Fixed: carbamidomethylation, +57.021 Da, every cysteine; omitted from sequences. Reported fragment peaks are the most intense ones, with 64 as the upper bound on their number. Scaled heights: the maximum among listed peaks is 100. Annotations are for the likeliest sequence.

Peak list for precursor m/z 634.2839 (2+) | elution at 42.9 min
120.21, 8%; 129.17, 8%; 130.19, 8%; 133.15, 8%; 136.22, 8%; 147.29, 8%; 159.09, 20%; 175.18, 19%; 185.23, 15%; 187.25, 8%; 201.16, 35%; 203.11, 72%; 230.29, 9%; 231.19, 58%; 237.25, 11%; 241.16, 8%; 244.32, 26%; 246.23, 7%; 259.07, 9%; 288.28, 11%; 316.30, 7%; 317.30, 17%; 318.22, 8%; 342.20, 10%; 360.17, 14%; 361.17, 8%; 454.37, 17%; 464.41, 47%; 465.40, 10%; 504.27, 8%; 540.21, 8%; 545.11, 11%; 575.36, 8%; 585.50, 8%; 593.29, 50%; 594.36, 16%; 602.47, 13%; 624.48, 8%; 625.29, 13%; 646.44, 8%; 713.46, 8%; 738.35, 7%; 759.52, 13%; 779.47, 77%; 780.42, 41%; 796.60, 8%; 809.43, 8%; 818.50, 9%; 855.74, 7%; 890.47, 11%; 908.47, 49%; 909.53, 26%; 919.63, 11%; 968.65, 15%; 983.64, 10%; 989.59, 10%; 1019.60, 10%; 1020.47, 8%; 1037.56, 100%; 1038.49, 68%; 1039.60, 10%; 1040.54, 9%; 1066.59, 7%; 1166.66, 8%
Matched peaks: 120.21 [Imm-F], 159.09 [Imm-W], 175.18 [y1], 203.11 [a2], 231.19 [b2], 246.23 [y2], 317.30 [y3], 342.20 [b3-H2O], 360.17 [b3], 464.41 [y4], 465.40 [y4+i], 593.29 [y5], 594.36 [y5+i], 625.29 [prec-H2O^2], 779.47 [y6], 780.42 [y6+i], 890.47 [y7-H2O], 908.47 [y7], 909.53 [y7+i], 1037.56 [y8], 1038.49 [y8+i], 1166.66 [y9]
Putative peptide: TEEEWEFAAR - 99%
Mods: none | Calculated monoisotopic mass: 1266.5517 Da | Cleavages seen: 9 of 9 | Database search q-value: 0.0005 | From protein: Inactive C-alpha-formylglycine-generating enzyme 2 (SUMF2, Q8NBJ7) | Protein's organism: Homo sapiens | Residues whose order the peaks leave open: none

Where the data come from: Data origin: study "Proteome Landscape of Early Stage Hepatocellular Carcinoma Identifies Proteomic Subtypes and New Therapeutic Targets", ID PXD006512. Species sampled: Homo sapiens. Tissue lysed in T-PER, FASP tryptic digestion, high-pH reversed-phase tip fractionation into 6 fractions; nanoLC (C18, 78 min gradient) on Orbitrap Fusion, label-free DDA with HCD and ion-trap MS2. The digesting enzyme was trypsin. MS instrument: Orbitrap Fusion | fragmentation: HCD. Fragment tolerance: 0.5 m/z.